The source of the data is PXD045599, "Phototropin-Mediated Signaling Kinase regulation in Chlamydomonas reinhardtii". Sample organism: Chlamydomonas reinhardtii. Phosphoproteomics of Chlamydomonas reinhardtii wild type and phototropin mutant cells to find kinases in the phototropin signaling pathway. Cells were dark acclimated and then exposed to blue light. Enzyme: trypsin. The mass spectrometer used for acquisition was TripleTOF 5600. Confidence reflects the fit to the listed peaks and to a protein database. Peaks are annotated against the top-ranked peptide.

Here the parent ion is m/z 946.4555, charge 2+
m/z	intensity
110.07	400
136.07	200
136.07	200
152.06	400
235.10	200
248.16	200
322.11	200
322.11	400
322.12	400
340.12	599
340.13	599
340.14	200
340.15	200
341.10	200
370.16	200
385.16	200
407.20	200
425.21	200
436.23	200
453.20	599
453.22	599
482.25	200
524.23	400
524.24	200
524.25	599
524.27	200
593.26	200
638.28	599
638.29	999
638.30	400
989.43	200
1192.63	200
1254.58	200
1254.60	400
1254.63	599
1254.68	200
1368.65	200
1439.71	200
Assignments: 248.16 is y2, 1254.60 is y12, 1368.65 is y13, 1439.71 is y14, 340.13 is b3, 453.20 is b4, 524.25 is b5, 638.29 is b6, 322.12 is b3-H2O, 989.43 is b10-H2O, 425.21 is a4, 136.07 is imm. Y
Candidates, best first:
1. SDHLANPGTNNAFAYATK | highly likely, 90%
Formula: C82H122N24O28 | Monoisotopic mass: 1890.8860 Da | Mass error: +5.5 ppm | Intensity explained: 38% | Bonds covered: 5 of 17 | Source protein: Chlorophyll a-b binding protein, chloroplastic (LhcII-4, Q93VE0) | Protein positions: 235-252 | Protein's organism: Chlamydomonas reinhardtii | Specificity: one end was not made by the enzyme | Order not shown by the fragments: S1-H3, P7-A16, T17-K18